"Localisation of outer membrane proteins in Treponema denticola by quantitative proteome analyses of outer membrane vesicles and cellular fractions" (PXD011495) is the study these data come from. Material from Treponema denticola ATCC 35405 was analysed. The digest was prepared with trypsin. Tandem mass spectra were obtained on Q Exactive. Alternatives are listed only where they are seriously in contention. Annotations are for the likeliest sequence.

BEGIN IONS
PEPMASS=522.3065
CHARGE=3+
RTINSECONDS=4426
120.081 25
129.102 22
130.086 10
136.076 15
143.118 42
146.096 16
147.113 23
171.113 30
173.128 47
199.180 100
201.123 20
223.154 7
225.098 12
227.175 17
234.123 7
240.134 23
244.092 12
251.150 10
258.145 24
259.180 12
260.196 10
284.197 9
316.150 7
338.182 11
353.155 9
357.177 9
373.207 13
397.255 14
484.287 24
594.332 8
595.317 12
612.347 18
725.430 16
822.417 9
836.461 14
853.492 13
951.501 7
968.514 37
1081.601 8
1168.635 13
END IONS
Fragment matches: 147.113: y1 +K | 260.196: y2 +L | 397.255: y3 +H | 484.287: y4 +S | 612.347: y5 +Q | 725.430: y6 +I | 853.492: y7 +Q | 968.514: y8 +D | 1081.601: y9 +I | 227.175: b2 +LI | 284.197: b3 +G | 129.102: y1-H2O | 130.086: y1-NH3 | 594.332: y5-H2O | 595.317: y5-NH3 | 836.461: y7-NH3 | 199.180: a2 | 143.118: int. IG-CO | 171.113: int. IG | 173.128: int. LS-CO | 201.123: int. LS | 223.154: int. HL-CO | 225.098: int. SH | 240.134: int. GLS-H2O | 244.092: int. DQ | 251.150: int. HL | 258.145: int. GLS | 316.150: int. SID | 338.182: int. SHL | 353.155: int. QSH | 357.177: int. IDQ
Interpretation: LIGLSIDQIQSHLK, probability 0.99
Mods: none
Chemical formula: C70H121N19O21
Monoisotopic mass: 1563.8984 Da
Precursor error: -0.5 ppm
Intensity explained: 84%
Source protein: Peroxiredoxin (TDE_0011, Q73RS4)
Position in protein: 65-78
Species: Treponema denticola
Residues whose order the peaks leave open: L4-S5